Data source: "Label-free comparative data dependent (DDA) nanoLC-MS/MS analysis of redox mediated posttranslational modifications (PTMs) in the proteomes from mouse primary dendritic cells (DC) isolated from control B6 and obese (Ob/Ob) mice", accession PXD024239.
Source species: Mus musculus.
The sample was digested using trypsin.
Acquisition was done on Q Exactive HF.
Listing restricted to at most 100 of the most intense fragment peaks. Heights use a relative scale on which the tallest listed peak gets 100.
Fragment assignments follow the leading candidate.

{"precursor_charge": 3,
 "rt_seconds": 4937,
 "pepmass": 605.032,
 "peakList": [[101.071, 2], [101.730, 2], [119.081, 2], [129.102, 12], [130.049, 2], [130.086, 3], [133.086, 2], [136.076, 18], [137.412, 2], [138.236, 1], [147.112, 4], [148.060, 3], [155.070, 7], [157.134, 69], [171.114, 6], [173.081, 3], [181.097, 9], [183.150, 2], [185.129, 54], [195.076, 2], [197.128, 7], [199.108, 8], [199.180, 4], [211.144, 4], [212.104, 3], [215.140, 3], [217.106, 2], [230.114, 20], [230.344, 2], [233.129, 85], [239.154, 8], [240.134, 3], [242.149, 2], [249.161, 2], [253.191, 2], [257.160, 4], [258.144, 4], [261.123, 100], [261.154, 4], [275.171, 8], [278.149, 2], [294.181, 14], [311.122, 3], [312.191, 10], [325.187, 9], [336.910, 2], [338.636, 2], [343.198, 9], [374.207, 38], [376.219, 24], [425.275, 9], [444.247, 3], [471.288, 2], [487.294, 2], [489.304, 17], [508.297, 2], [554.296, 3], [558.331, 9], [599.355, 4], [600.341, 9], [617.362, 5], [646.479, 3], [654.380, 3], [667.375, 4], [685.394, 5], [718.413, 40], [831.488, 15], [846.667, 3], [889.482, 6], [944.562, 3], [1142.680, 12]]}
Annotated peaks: 147.112 is y1+ +K; 275.171 is y2+ +Q; 376.219 is y3+ +T; 489.304 is y4+ +L; 617.362 is y5+ +Q; 718.413 is y6+ +T; 831.488 is y7+ +I; 1142.680 is y10+ +PTL; 185.129 is b2+ +AI; 558.331 is b5+ +IPY; 129.102 is y1-H2O+; 130.086 is y1-NH3+; 257.160 is y2-H2O+; 258.144 is y2-NH3+; 471.288 is y4-H2O+; 600.341 is y5-NH3+; 157.134 is a2+; 599.355 is precursor-NH3+++; 294.181 is IPT-H2O internal; 312.191 is IPT internal; 325.187 is ITQ-H2O internal; 343.198 is ITQ internal; 374.207 is IPY internal; 425.275 is IPTL internal; 444.247 is TQLT internal; 487.294 is IIPY internal; 654.380 is PTLITQ internal; 685.394 is PYIPTL internal; 101.071 is imm Q; 136.076 is imm Y
Best candidate: AIIPYIPTLITQLTQK 99%
Theoretical neutral mass: 1812.0761 Da
Intensity explained: 55%
Protein: Exportin-2 (Cse1l, Q9ERK4)
Taxon: Mus musculus
Measured neutral mass: 1812.074 Da
Specificity: one end was not made by the enzyme